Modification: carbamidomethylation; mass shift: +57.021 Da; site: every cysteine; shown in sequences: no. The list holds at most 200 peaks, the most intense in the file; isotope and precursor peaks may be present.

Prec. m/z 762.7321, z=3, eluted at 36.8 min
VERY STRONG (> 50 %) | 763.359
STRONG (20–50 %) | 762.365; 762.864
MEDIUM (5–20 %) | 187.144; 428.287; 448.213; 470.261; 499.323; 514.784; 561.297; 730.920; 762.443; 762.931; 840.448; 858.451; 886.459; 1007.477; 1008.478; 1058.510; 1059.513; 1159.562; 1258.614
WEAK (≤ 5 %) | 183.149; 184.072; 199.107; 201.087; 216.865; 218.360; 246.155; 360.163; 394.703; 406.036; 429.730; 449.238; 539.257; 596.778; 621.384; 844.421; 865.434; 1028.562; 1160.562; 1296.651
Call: TLKDLGETVAVTGDGTNDAPALK
Assignment confidence: strong, 90%
Lower-ranked matches: none found
Modifications: none; Calculated monoisotopic mass: 2285.1751 Da; Precursor error: -0.3 ppm; Explained intensity: 28%; Source protein: Calcium-transporting ATPase (CTHT_0049840, G0SBD2); Residues whose order the peaks leave open: T1-T8, V9-A10, G13-D14, G15-D18, P20-K23
Peak identities: [(428.287, "y4"), (1058.510, "y11"), (1159.562, "y12"), (886.459, "y9"), (187.144, "a2"), (499.323, "y5"), (858.451, "b8"), (1258.614, "y13"), (470.261, "b9-H2O^2+"), (514.784, "b10^2+"), (1059.513, "y11 isotope"), (840.448, "b8-H2O"), (1160.562, "y12 isotope"), (1028.562, "b10"), (429.730, "b8^2+")]

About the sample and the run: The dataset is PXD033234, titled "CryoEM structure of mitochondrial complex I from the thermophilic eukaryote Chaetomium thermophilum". The origin of the sample is Thermochaetoides thermophila. The proteins were cleaved with trypsin. Instrument: Orbitrap Fusion Lumos, HCD.